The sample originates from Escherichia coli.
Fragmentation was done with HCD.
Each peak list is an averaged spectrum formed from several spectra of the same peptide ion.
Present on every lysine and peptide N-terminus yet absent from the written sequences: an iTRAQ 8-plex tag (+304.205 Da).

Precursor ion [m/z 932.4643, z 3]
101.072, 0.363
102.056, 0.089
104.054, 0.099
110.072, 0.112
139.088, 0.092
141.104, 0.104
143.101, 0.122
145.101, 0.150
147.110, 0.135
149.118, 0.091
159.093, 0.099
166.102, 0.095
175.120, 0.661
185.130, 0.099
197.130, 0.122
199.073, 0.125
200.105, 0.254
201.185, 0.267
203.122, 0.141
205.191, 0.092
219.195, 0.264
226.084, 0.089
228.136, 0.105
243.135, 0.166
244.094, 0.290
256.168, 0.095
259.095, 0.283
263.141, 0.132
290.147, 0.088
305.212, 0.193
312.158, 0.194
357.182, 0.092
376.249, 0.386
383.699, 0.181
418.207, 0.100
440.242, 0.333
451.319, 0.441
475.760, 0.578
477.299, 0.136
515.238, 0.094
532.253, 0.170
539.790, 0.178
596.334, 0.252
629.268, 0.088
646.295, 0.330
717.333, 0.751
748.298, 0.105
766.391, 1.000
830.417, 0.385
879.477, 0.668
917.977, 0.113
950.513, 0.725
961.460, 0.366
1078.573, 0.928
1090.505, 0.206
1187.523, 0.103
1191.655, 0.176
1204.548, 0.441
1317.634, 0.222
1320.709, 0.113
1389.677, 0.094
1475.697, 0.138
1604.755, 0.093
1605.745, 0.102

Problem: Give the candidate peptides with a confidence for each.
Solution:
#1 ATSSDLAQIESALNEMIANNQDR | confident

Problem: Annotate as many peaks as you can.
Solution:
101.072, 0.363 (immonium Q)
102.056, 0.089 (immonium E)
104.054, 0.099 (immonium M)
110.072, 0.112 (?)
139.088, 0.092 (?)
141.104, 0.104 (?)
143.101, 0.122 (?)
145.101, 0.150 (?)
147.110, 0.135 (?)
149.118, 0.091 (?)
159.093, 0.099 (?)
166.102, 0.095 (?)
175.120, 0.661 (y(1))
185.130, 0.099 (internal-LA)
197.130, 0.122 (?)
199.073, 0.125 (?)
200.105, 0.254 (internal-AQ)
201.185, 0.267 (?)
203.122, 0.141 (?)
205.191, 0.092 (?)
219.195, 0.264 (?)
226.084, 0.089 (internal-NE-18)
228.136, 0.105 (internal-LN)
243.135, 0.166 (internal-IE)
244.094, 0.290 (internal-NE)
256.168, 0.095 (?)
259.095, 0.283 (?)
263.141, 0.132 (?)
290.147, 0.088 (y(2))
305.212, 0.193 (tag ion)
312.158, 0.194 (?)
357.182, 0.092 (internal-LNE)
376.249, 0.386 (b(1))
383.699, 0.181 (?)
418.207, 0.100 (y(3))
440.242, 0.333 (?)
451.319, 0.441 (?)
475.760, 0.578 (?)
477.299, 0.136 (b(2))
515.238, 0.094 (?)
532.253, 0.170 (y(4))
539.790, 0.178 (?)
596.334, 0.252 (?)
629.268, 0.088 (y(5)-17)
646.295, 0.330 (y(5))
717.333, 0.751 (y(6))
748.298, 0.105 (?)
766.391, 1.000 (b(5))
830.417, 0.385 (y(7))
879.477, 0.668 (b(6))
917.977, 0.113 (?)
950.513, 0.725 (b(7))
961.460, 0.366 (y(8))
1078.573, 0.928 (b(8))
1090.505, 0.206 (y(9))
1187.523, 0.103 (y(10)-17)
1191.655, 0.176 (b(9))
1204.548, 0.441 (y(10))
1317.634, 0.222 (y(11))
1320.709, 0.113 (b(10))
1389.677, 0.094 (?)
1475.697, 0.138 (y(13))
1604.755, 0.093 (y(14))
1605.745, 0.102 (y(14) M+1)

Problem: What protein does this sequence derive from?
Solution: Galactonate operon transcriptional repressor (dgoR, P31460), residues 117 to 139.

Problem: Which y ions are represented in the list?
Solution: y1, y2, y3, y4, y5, y6, y7, y8, y9, y10, y11, y13 and y14.

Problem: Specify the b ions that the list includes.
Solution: b1, b2, b5, b6, b7, b8, b9 and b10.